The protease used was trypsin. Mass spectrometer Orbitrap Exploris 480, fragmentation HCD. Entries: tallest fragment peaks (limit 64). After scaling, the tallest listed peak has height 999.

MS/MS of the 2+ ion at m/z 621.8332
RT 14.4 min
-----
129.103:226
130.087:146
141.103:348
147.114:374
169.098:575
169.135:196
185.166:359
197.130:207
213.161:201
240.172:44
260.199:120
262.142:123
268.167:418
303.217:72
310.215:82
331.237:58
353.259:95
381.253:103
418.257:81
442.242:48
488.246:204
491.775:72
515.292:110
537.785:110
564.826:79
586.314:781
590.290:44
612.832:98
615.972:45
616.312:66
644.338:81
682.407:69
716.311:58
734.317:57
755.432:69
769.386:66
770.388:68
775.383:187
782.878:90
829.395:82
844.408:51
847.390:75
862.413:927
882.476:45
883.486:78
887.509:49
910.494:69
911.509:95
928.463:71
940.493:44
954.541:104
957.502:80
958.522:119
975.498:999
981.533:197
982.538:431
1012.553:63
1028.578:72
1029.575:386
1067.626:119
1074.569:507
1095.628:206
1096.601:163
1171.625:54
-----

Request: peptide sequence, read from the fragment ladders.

Precursor: m/z 621.8332; charge: 2+; neutral mass: 1241.652 Da.

y ladder as read from the C-terminus, with water plus a proton (19.018) as the base:
y1 147.114: +128.096 = K
y2 262.142: +115.028 = D
y ion 644.338: +382.196 = an unresolved gap
y ion 775.383: +131.045 = M
y ion 862.413: +87.030 = S
y ion 975.498: +113.085 = L/I
y ion 1074.569: +99.071 = V
y ion 1171.625: +97.056 = P
MH+ exceeds the last y ion by 71.03, corresponding to A

Stepping through the b ions from the N-terminus, beginning from a proton (1.007):
b2 169.098: +168.091 = possibly A + P
b3 268.167: +99.069 = V
b4 381.253: +113.086 = L/I
b ion 755.432: +374.179 = an unresolved gap
b ion 981.533: +226.101 = possibly E + P
What remains between the final b ion and the whole peptide (MH+, less water)? 243.12 = possibly D + K, or G + W, or R + S

The complement of y 644.338 lies 156.10 from b 755.432: R

These singly charged ions give only part of the sequence: APVLSMR{226.101}DK. I and L are not distinguished.

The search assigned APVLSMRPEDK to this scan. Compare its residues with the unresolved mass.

226.101 = PE (calculated 226.095)
Peptide mass: 1241.644 Da (calculated).

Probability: 0.99
Peak labels: y8 975.498, y7 862.413, y10²⁺ 586.314, b2 169.098, y9 1074.569, b3 268.167, y1 147.114, a2 141.103, y1-H2O 129.103, int PV 197.130, y8²⁺ 488.246, b9 981.533, int PV-CO 169.135, y6 775.383, y1-NH3 130.087, y2 262.142, y9²⁺ 537.785, b4 381.253, p-H2O²⁺ 612.832, a4 353.259, int PVL 310.215, y5 644.338, b7 755.432, y10 1171.625, y7-H2O 844.408, a3 240.172
Likely also present: LVAAGRNPMAIK, charge 2, m/z 620.87; its peaks: b2 213.161, y2 260.199, y3 331.237, b7 682.407, b9 910.494, y10 1028.578